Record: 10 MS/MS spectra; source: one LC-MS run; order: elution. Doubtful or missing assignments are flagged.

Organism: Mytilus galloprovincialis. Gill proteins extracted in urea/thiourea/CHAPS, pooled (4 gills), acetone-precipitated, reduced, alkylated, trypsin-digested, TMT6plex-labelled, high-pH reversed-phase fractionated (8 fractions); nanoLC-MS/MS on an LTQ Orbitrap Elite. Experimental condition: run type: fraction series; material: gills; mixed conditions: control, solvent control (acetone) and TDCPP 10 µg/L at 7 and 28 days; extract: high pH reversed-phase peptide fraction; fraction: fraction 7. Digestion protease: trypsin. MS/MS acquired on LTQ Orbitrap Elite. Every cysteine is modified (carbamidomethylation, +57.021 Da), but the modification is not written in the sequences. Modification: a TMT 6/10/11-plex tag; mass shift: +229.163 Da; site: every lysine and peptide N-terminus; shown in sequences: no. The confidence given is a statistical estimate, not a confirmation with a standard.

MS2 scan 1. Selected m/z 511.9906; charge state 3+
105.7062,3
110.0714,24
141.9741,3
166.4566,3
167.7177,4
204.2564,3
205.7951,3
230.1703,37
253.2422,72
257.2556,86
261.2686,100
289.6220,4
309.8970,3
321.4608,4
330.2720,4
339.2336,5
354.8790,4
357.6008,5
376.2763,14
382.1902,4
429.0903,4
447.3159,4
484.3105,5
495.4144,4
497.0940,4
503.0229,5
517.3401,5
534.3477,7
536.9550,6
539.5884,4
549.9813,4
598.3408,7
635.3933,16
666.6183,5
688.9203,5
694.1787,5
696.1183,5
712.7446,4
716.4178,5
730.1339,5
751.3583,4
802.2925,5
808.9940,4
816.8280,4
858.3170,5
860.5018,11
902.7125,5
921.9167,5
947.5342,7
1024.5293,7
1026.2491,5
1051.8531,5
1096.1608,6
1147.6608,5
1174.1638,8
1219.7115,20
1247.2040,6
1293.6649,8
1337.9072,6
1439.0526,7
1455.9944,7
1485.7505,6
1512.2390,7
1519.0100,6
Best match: KSPQTSAK (90%)
What each peak is:
intact tag 230.1703
y1 376.2763
y2 447.3159
y3 534.3477
y4 635.3933
y6 860.5018
y7 947.5342

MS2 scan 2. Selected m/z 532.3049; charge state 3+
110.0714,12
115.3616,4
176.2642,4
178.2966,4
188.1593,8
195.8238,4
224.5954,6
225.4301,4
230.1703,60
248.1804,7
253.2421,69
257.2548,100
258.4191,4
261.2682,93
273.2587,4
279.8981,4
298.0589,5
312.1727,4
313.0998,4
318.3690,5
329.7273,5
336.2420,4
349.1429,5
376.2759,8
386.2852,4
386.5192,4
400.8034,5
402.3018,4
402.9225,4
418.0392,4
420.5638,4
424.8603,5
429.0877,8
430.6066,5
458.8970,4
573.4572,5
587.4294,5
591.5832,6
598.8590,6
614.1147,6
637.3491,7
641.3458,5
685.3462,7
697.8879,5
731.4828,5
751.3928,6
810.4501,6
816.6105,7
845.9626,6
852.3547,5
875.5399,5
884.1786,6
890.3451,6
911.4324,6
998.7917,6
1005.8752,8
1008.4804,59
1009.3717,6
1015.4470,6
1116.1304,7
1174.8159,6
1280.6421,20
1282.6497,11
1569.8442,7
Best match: KPCNCTK (80%)
What each peak is:
intact tag 230.1703
y1 376.2759
b1 587.4294
y3 637.3491
y4 751.3928
y5 911.4324
y6 1008.4804

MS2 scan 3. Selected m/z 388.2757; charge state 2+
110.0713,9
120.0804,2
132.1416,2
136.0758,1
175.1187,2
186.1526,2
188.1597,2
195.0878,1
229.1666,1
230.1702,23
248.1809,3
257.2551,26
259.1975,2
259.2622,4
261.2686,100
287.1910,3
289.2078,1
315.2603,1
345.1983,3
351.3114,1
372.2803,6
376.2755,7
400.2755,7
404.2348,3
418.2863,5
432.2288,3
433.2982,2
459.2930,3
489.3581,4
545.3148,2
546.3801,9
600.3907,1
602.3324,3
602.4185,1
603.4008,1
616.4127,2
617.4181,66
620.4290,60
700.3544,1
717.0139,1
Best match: unassigned

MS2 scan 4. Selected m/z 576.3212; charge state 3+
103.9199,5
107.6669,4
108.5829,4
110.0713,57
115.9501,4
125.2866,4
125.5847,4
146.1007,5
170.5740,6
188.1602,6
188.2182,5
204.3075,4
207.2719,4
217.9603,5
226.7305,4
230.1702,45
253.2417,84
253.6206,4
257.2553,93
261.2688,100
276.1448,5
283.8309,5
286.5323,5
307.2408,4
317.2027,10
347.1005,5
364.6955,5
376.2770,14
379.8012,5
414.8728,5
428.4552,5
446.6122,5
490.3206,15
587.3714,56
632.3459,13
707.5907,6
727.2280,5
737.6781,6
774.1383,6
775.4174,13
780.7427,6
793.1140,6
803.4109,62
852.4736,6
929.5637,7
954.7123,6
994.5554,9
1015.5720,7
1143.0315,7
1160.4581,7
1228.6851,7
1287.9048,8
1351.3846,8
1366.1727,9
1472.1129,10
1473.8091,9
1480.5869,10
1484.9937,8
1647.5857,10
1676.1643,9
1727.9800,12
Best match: SLSDGNHTVPNK (95%)
What each peak is:
H immonium 110.0713
intact tag 230.1702
b1 317.2027
y1 376.2770
y2 490.3206
y3 587.3714
b4 632.3459
a6 775.4174
b6 803.4109

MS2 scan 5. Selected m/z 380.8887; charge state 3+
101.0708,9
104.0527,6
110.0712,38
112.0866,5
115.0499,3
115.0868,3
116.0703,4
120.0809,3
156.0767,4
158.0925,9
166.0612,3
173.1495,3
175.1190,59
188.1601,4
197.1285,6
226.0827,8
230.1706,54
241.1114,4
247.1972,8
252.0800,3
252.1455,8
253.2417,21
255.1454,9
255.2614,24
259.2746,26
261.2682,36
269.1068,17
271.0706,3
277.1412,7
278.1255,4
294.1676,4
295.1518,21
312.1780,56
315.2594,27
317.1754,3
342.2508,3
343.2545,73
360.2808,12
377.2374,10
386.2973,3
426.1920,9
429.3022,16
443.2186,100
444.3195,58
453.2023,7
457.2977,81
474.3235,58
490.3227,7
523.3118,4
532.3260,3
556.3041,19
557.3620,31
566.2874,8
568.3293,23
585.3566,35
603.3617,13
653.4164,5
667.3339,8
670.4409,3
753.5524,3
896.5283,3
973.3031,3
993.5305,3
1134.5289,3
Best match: LNQLMHR (95%)
What each peak is:
Q immonium 101.0708
M immonium 104.0527
H immonium 110.0712
R-NH3 immonium 112.0866
y1-NH3 158.0925
y1 175.1190
intact tag 230.1706
MH-CO internal 241.1114
MH internal 269.1068
y2-H2O 294.1676
y2-NH3 295.1518
y2 312.1780
a1 315.2594
b1 343.2545
y3-NH3 426.1920
a2 429.3022
y3 443.2186
b2 457.2977
y4 556.3041
a3 557.3620
b3-NH3 568.3293
b3 585.3566
y5-NH3 667.3339

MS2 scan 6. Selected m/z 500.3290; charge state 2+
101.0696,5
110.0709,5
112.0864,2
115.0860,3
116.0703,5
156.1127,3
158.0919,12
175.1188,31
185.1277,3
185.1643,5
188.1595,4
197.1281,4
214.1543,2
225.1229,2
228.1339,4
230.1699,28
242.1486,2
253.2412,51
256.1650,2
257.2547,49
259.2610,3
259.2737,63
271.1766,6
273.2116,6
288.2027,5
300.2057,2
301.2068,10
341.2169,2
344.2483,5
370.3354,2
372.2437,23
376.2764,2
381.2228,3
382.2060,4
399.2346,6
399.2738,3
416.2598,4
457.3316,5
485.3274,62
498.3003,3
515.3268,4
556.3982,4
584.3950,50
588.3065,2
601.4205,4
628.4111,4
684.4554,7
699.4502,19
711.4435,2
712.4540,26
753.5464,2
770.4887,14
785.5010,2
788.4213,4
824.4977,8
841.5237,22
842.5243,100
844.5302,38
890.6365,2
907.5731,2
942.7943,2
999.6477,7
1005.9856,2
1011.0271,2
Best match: AALVQIR (90%)
What each peak is:
Q immonium 101.0696
R-NH3 immonium 112.0864
y1-NH3 158.0919
y1 175.1188
intact tag 230.1699
y2-NH3 271.1766
a1 273.2116
y2 288.2027
b1 301.2068
LVQ internal 341.2169
a2 344.2483
b2 372.2437
y3-NH3 399.2346
y3 416.2598
a3 457.3316
b3 485.3274
y4-NH3 498.3003
y4 515.3268
a4 556.3982
b4 584.3950
y5 628.4111
a5 684.4554
y6 699.4502
b5 712.4540
precursor 999.6477

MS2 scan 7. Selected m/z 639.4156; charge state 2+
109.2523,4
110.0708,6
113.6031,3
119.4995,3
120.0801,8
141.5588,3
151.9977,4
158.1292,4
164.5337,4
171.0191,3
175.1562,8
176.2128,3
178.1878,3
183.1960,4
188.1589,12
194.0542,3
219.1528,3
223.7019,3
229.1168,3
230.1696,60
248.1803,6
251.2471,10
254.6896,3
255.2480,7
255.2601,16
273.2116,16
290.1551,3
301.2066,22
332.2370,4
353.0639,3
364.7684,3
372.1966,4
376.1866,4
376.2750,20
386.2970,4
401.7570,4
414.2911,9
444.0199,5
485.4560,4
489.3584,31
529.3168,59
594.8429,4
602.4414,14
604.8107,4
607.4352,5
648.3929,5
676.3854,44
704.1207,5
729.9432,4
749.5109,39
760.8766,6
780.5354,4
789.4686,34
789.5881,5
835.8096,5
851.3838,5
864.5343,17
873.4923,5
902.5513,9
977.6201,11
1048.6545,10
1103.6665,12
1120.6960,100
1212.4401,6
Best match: AIDFIIK (40%); else IADFIIK (25%)
These differ by one swap of neighbours.
What each peak is (best match):
F immonium 120.0801
ID internal 229.1168
intact tag 230.1696
a1 273.2116
b1 301.2066
IDF internal 376.1866
y1 376.2750
a2 386.2970
b2 414.2911
y2 489.3584
b3 529.3168
y3 602.4414
a4 648.3929
b4 676.3854
y4 749.5109
b5 789.4686
y5 864.5343
b6 902.5513
y6 977.6201

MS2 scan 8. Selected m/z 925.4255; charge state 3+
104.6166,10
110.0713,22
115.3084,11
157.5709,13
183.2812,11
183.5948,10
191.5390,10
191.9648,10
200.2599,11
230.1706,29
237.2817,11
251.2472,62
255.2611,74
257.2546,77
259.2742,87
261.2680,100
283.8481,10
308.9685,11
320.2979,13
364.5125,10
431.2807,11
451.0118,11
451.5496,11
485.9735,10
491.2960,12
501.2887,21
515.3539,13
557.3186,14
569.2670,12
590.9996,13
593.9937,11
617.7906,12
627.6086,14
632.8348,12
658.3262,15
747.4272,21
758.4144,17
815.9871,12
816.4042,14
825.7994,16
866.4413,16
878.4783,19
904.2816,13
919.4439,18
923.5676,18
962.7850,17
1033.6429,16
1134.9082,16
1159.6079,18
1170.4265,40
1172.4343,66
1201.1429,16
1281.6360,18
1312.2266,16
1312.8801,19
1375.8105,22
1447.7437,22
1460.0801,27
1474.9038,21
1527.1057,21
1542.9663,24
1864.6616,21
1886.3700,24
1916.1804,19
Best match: no peptide assigned

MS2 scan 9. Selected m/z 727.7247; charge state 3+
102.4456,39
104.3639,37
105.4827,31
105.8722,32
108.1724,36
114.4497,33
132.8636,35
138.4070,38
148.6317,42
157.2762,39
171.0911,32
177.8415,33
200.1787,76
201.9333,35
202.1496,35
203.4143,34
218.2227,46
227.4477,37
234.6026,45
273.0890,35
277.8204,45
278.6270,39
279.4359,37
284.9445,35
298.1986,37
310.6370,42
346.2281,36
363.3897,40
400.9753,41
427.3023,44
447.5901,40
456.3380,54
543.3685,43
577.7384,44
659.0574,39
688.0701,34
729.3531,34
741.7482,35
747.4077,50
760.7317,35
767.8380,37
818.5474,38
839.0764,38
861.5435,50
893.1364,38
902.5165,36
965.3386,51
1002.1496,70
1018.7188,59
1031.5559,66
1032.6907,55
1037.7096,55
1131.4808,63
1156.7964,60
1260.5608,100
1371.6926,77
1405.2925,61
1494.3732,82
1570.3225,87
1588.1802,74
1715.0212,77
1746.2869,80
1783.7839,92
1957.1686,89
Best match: ILSLMDEFQGAPFTVQR (65%)
What each peak is:
b2 456.3380
b3 543.3685
y6 747.4077
b6 902.5165
b7 1031.5559

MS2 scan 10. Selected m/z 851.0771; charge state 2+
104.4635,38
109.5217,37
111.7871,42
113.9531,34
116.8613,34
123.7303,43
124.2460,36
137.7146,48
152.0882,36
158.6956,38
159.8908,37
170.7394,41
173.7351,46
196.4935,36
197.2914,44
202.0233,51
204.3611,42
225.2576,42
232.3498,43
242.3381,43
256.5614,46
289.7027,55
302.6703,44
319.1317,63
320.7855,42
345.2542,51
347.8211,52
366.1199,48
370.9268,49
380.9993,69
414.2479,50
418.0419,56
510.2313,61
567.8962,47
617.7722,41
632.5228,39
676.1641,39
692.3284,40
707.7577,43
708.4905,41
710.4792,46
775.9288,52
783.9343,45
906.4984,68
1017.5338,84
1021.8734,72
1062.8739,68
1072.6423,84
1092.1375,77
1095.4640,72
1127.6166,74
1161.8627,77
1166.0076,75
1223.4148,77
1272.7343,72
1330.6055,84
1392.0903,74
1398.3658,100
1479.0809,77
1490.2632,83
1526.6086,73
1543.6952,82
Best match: unassigned